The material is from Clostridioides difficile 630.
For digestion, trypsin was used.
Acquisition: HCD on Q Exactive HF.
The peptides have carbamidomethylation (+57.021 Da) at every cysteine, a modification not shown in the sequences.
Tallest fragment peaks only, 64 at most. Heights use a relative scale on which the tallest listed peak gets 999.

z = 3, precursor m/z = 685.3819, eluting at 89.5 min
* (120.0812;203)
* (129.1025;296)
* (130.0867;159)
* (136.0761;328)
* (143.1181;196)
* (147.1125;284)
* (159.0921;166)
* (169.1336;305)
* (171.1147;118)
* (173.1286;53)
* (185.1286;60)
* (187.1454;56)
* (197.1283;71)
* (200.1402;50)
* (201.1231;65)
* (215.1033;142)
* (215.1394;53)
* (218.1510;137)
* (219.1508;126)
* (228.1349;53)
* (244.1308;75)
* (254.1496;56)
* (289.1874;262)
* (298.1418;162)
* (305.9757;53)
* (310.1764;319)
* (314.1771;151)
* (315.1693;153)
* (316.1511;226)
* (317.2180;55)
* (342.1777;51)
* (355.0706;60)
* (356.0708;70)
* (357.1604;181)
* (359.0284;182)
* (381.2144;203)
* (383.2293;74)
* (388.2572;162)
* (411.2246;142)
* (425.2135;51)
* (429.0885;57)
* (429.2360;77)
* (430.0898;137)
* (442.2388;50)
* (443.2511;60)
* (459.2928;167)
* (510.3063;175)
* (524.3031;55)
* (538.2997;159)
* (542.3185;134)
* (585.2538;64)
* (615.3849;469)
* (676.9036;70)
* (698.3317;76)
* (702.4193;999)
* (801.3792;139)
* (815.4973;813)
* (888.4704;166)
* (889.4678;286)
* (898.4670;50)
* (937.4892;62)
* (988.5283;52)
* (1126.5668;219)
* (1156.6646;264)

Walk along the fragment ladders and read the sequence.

Charge 3+ and m/z 685.3819 put the neutral mass of the precursor at 2053.124 Da.

y ladder as read from the C-terminus, with water plus a proton (19.018) as the base:
y1 147.1125: +128.0947 = K
y2 218.1510: +71.0385 = A
y3 289.1874: +71.0364 = A
y4 388.2572: +99.0698 = V
y5 459.2928: +71.0356 = A
y? 615.3849: +156.0921 = possibly R, or G + V (order not shown)
y? 702.4193: +87.0344 = S
y? 815.4973: +113.0780 = L/I
y? 1156.6646: +341.1673 = unidentified residues
Last y -> MH+ (whole peptide): 897.47 = unidentified residues

b ions in order from the N-terminus, measured from a proton (1.007):
b2 215.1033: +214.0960 = possibly D + V (order not shown)
b3 316.1511: +101.0478 = T
b4 429.2360: +113.0849 = L/I
b5 542.3185: +113.0825 = L/I
b? 898.4670: +356.1485 = unidentified residues
b? 1126.5668: +228.0998 = possibly D + L/I, or E + V, or M + P, or N + N (order not shown)

Across the two ladders, b 1126.5668 to the complement of y 815.4973: 113.07 = L/I

Combined: {214.0960}TLL{356.1485}{228.0998}LLS{156.0921}AVAAK. These steps give only the mass of each gap. Read L as L or I.

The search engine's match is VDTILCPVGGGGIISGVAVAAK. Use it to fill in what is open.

VD weighs 214.095, for the gap of 214.0960.
C(+57.02)PV weighs 356.152, for the gap of 356.1485.
GGGG weighs 228.086, for the gap of 228.0998.
GV weighs 156.090, for the gap of 156.0921.
Whole peptide: calculated 2053.124 Da, measured 2053.124.

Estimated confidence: very high
Matched peaks: 129.1025 [y1-18] | 130.0867 [y1-17] | 143.1181 [GI-28 internal] | 147.1125 [y1] | 169.1336 [PV-28 internal] | 171.1147 [GI internal] | 187.1454 [TI-28 internal] | 197.1283 [PV internal] | 200.1402 [y2-18] | 201.1231 [y2-17] | 215.1033 [b2] | 215.1394 [TI internal] | 218.1510 [y2] | 228.1349 [GGI internal] | 244.1308 [SGV internal] | 254.1496 [PVG internal] | 289.1874 [y3] | 298.1418 [b3-18] | 315.1693 [SGVA internal] | 316.1511 [b3] | 357.1604 [CPV internal] | 388.2572 [y4] | 411.2246 [b4-18] | 425.2135 [PVGGGG internal] | 429.2360 [b4] | 443.2511 [DTIL internal] | 459.2928 [y5] | 524.3031 [b5-18] | 542.3185 [b5] | 615.3849 [y7] | 676.9036 [y16(2+)] | 702.4193 [y8] | 815.4973 [y9] | 898.4670 [b8] | 937.4892 [b9-18] | 1126.5668 [b12] | 1156.6646 [y14]